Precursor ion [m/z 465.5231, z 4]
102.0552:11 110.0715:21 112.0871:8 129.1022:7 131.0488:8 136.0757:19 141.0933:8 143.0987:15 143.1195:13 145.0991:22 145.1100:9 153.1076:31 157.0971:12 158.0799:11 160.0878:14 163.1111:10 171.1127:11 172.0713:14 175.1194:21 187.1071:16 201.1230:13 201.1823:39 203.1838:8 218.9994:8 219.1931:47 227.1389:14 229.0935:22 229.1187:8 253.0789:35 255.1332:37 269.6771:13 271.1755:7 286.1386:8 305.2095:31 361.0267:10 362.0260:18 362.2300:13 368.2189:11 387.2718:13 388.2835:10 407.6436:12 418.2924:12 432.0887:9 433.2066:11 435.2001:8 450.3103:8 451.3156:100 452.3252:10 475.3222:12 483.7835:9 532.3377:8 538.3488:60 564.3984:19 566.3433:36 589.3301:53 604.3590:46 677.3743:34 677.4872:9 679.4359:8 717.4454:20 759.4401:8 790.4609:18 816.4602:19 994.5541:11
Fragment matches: Imm-E 102.0552, y2++ 269.6771, int GID 286.1386, whole tag 305.2095, y4-NH3++ 368.2189, int DIFG 433.2066, y1 451.3156, y2 538.3488, b3 677.3743, b4 790.4609, b6 994.5541
Shortlist: {"K[+304.2054]EDIFGIDVSK[+304.2054]": "leaning, 65%"}

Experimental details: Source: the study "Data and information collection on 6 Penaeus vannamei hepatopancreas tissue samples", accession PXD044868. The specimen is from Penaeus vannamei. The protease here was trypsin. Data were collected on Q Exactive HF.